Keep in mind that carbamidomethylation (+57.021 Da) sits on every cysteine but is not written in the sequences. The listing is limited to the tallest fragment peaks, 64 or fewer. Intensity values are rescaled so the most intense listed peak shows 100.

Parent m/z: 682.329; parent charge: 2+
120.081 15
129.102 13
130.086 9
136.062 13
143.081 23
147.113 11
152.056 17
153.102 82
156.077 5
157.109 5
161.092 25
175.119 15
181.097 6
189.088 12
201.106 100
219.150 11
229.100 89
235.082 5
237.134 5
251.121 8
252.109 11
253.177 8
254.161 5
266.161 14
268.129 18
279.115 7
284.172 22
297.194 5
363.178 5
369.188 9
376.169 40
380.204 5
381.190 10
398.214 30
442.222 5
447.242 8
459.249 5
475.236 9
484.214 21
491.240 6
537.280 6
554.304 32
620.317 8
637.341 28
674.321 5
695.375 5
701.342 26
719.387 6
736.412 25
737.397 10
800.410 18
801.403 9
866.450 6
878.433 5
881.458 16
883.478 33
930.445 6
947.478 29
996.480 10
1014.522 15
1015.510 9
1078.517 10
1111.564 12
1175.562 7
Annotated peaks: y(1) +K 147.11, y(2) +H 284.17, y(3) +N 398.21, y(5) +GV 554.30, y(6) +M[+15.9949] 701.34, y(7) +V 800.41, y(8) +F 947.48, y(9) +M 1078.52, y(10) +P 1175.56, b(2) +ST 189.09, y(1)-H2O 129.10, y(1)-NH3 130.09, y(2)-H2O 266.16, y(3)-H2O 380.20, y(3)-NH3 381.19, y(5)-NH3 537.28, y(6)-CH4SO 637.34, y(7)-CH4SO 736.41, y(8)-CH4SO 883.48, y(8)-NH3 930.45, y(9)-CH4SO 1014.52, b(3)-H2O 268.13, a(2) 161.09, internal PMF 376.17, internal PMFV 475.24, imm F 120.08
First choice: STPMFVM[+15.9949]GVNHK - 99%
Formula: C59H94N16O17S2 | Monoisotopic mass: 1362.6424 Da | Cleavages seen: 9 of 11 | Protein: Glyceraldehyde-3-phosphate dehydrogenase (gapA, B4EXT7) | Protein positions: 126-137 | Specificity: one end was not made by the enzyme | Order not fixed by the main ion series: S1-T2, G8-V9

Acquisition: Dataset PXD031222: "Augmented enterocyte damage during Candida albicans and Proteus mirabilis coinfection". The study covers Candida albicans and Proteus mirabilis HI4320. Sample details: strain: HI4320; medium: KBM cell culture medium; treatment: none (unconditioned medium); time: 5 h. The proteins underwent trypsin digestion. Data were collected on Q Exactive HF.